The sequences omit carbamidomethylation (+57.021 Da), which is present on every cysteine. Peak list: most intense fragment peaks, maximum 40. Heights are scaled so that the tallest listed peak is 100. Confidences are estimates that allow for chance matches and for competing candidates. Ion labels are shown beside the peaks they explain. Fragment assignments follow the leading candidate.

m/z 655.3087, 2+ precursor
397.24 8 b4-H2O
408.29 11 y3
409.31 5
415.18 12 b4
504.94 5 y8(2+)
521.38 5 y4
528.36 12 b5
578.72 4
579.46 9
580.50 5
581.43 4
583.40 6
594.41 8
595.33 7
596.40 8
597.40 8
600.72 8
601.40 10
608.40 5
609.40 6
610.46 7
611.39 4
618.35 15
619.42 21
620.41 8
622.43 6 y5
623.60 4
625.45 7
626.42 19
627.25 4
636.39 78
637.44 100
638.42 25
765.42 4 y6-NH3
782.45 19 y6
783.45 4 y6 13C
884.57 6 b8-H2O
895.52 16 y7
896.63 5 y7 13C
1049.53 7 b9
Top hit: (fo)-DGTILCTLM(ox)NK
How sure: favoured, 80%

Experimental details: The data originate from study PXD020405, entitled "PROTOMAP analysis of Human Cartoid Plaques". The sample material stems from Homo sapiens. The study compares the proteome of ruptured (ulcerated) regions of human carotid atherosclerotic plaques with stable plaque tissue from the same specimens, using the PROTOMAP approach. Sample conditions: material: carotid atherosclerotic plaque tissue; clinical group: carotid atherosclerosis; method: SDS-PAGE in-gel tryptic digest, label-free LC-MS/MS; fraction: gel band 15. Protein digestion was performed with trypsin. Which fragmentation method? CID. Low-resolution MS/MS; allow 0.5 m/z on fragment masses.